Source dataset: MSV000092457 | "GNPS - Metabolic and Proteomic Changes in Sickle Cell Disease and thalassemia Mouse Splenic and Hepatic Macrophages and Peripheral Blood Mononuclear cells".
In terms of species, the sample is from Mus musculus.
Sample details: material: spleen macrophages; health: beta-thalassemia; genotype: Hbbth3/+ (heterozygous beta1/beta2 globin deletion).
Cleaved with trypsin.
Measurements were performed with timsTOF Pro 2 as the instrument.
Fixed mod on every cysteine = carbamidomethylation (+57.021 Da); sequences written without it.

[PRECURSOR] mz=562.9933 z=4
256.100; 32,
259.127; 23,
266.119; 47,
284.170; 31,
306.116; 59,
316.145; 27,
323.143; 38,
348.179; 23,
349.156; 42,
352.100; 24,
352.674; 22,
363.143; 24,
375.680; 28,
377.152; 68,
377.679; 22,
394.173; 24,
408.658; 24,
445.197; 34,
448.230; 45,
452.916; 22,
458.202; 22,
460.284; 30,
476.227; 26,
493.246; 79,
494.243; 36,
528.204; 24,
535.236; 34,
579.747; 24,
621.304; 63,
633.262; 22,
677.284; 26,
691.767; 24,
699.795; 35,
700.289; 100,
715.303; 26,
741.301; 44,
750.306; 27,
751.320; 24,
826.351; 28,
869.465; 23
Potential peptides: {"QGHAVQETDDTSHQEAACHK": "90%"}
Elemental formula: C89H137N31O36S
Monoisotopic mass: 2247.9563 Da
Bond coverage: 8 of 19
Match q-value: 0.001
Source protein: Alpha-1-antiproteinase (SERPINA1, P34955)
Location: 28-47
Organism: Bos taurus
Precursor neutral mass: 2247.944 Da
Cleavage: one end was not made by the enzyme
Residues the ladder does not order: Q1-H3, D9-Q14, E15-C18, H19-K20
Matched peaks: y2 284.170, b3-NH3 306.116, b3 323.143, y6-H2O 2+ 349.156, b7 2+ 375.680, b4-NH3 377.152, b4 394.173, b5-NH3 476.227, b5 493.246, b6 621.304, y11-H2O 2+ 633.262, y12 2+ 699.795, y6 715.303, y13-H2O 2+ 741.301, y13 2+ 750.306, y7-NH3 826.351